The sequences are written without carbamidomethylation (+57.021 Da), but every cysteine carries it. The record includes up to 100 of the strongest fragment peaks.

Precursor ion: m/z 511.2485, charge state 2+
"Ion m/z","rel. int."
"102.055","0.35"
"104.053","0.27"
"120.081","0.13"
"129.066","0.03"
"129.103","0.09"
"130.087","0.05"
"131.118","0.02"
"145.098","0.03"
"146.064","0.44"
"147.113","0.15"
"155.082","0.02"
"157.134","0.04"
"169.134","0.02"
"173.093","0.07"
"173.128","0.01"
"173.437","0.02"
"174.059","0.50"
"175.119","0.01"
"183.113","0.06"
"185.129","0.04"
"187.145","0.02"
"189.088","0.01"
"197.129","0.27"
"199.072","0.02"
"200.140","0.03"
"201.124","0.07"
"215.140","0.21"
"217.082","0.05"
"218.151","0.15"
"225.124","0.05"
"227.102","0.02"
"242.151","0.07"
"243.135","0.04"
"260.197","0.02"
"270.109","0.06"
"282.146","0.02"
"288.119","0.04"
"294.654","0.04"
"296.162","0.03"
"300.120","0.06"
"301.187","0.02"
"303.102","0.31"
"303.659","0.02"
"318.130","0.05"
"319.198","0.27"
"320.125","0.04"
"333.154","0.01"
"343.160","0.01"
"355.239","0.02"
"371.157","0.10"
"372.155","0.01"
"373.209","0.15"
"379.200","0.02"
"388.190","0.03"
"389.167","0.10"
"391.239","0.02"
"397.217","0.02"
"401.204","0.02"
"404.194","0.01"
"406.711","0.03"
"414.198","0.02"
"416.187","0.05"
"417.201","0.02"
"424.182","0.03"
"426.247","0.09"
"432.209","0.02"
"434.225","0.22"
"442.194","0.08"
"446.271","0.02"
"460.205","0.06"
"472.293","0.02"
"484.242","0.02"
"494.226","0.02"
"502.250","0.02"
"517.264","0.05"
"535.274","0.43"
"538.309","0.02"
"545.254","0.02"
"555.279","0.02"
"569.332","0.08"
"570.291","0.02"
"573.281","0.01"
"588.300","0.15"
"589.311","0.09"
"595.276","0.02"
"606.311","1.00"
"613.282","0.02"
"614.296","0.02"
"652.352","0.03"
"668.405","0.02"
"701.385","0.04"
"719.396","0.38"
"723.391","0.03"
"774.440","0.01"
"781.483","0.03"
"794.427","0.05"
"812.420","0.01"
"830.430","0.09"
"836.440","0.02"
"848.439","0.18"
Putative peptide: [+42.0106]-MEIATDTAK 99%
Calculated monoisotopic mass: 1020.4798 Da | Error: +2.6 ppm | Share of listed intensity explained: 75% | Bonds covered: 8 of 8 | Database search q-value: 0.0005 | Protein's organism: Arabidopsis thaliana | Precursor neutral mass: 1020.482 Da | Order taken from the database: none
Peaks accounted for: 606.311 is y(6) | 174.059 is b(1) | 146.064 is a(1) | 535.274 is y(5) | 719.396 is y(7) | 102.055 is immonium E | 303.102 is b(2) | 104.053 is immonium M | 319.198 is y(3) | 434.225 is y(4) | 215.140 is int EI-CO | 848.439 is y(8) | 147.113 is y(1) | 218.151 is y(2) | 588.300 is y(6)-H2O | 389.167 is int ATDT | 830.430 is y(8)-H2O | 129.103 is y(1)-H2O | 201.124 is y(2)-NH3 | 173.093 is int AT | 270.109 is int ATD-H2O | 300.120 is int TDT-H2O | 130.087 is y(1)-NH3 | 225.124 is int EI-H2O | 416.187 is b(3) | 217.082 is int TD | 318.130 is int TDT | 517.264 is y(5)-H2O | 294.654 is y(6)-H2O++ | 157.134 is int IA-CO | 701.385 is y(7)-H2O | 288.119 is int ATD | 185.129 is int IA | 243.135 is int EI | 145.098 is int AT-CO | 200.140 is y(2)-H2O | 388.190 is a(3) | 303.659 is y(6)++ | 155.082 is int AT-H2O | 199.072 is int TD-H2O | 401.204 is int IATD | 301.187 is y(3)-H2O | 417.201 is y(4)-NH3 | 189.088 is int TD-CO
Apparently also in the isolation window: EVAANFMLK, 2+, precursor 511.77. Ions: 260.197 is y(2) | 391.239 is y(3) | 538.309 is y(4) | 652.352 is y(5) | 723.391 is y(6) | 794.427 is y(7)

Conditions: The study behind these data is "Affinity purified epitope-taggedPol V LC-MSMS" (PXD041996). The sample analysed here came from Arabidopsis thaliana. The sample: strain: T87 cell line; material: cultured cells; genotype: stably expressing 3xFLAG-10xHis-NRPE1 and GFP; extract: anti-FLAG affinity purified Pol V complex; medium: JPL3 medium. Proteins were subjected to digestion with trypsin. Fragmentation by HCD; spectra measured on Q Exactive.